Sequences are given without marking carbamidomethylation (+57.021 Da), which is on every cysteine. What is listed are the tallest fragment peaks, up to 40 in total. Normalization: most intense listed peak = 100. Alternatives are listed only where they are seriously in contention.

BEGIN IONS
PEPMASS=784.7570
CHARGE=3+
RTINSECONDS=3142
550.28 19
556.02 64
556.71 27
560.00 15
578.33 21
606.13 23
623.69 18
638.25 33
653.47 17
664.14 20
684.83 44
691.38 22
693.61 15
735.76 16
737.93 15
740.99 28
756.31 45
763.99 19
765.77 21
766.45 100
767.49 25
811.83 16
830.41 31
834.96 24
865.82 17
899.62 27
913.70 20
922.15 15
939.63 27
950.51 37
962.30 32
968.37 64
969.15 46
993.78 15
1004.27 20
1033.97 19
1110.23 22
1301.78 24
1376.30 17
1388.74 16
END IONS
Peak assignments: 684.83 y18^3, 830.41 b15^2, 691.38 a6, 623.69 b11^2, 737.93 b13^2, 693.61 y6
Best hit: STLRM(+15.99)NLLSTLLDNAAYNVAR [0.90]
Modified residues: oxidation on M5; Molecular formula: C100H170N30O33S; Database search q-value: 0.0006; Protein match: Phenylalanine--tRNA ligase beta subunit (pheT, A0A2T5IKM8); Protein's organism: Trichococcus patagoniensis; Measured neutral mass: 2351.249 Da; Stretches of unproven order: S1-L3, R4-L11, L12-D13, N14-A15, A16-R21

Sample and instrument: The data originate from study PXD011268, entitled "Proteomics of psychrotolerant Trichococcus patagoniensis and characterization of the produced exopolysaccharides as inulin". Origin (species): Trichococcus patagoniensis. Recorded for this sample: strain: DSM 18806T; material: cells; treatment: growth at 0 °C; extract: French press lysate, in-gel tryptic digest; fraction: gel slice b. The digest was prepared with trypsin. Which instrument and fragmentation? LTQ Orbitrap and CID. Fragment tolerance: 0.5 m/z.